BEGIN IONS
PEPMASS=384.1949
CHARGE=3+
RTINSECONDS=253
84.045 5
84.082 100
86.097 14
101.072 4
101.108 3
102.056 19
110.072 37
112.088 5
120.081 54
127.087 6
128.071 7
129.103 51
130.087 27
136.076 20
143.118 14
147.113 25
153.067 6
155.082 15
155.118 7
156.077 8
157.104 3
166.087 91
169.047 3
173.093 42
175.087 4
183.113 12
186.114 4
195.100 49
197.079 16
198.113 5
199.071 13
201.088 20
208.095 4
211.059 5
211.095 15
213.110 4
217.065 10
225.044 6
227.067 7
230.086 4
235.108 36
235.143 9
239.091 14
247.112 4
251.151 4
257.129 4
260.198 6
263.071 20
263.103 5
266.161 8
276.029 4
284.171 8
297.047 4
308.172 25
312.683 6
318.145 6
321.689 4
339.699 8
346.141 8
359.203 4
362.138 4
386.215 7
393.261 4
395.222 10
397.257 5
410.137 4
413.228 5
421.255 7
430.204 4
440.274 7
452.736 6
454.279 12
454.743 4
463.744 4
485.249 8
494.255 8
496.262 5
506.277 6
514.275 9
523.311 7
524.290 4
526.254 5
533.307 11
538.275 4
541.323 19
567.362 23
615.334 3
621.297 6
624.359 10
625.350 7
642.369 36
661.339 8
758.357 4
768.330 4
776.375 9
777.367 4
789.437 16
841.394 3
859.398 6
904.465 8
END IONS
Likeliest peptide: VM(ox)DFTTRHK
Match probability: 99%
Modified residues: oxidation on M2; Molecular formula: C49H79N15O15S; Calculated monoisotopic mass: 1149.5601 Da; Protein's organism: Nitrospira moscoviensis; Neutral mass: 1149.563 Da; Order not fixed by the main ion series: none
Marked peaks:
84.082: imm K-NH3
101.108: imm K
110.072: imm H
112.088: imm R-NH3
120.081: imm F
129.103: y1-H2O
130.087: y1-NH3
147.113: y1
183.113: b2-CH4SO
247.112: b2
266.161: y2-H2O
284.171: y2
312.683: y5-H2O++
321.689: y5++
359.203: internal TTR
362.138: b3
386.215: y6-H2O++
395.222: y6++
410.137: internal M(ox)DF
440.274: y3
452.736: y7++
494.255: y8-CH4SO++
496.262: internal TTRH
506.277: internal FTTR
523.311: y4-H2O
524.290: y4-NH3
526.254: y8++
541.323: y4
624.359: y5-H2O
642.369: y5
789.437: y6
904.465: y7

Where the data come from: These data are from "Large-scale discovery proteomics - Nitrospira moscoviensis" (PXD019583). The analysed material came from Nitrospira moscoviensis. The proteins had been digested by trypsin. Mass spectrometer used: Q Exactive.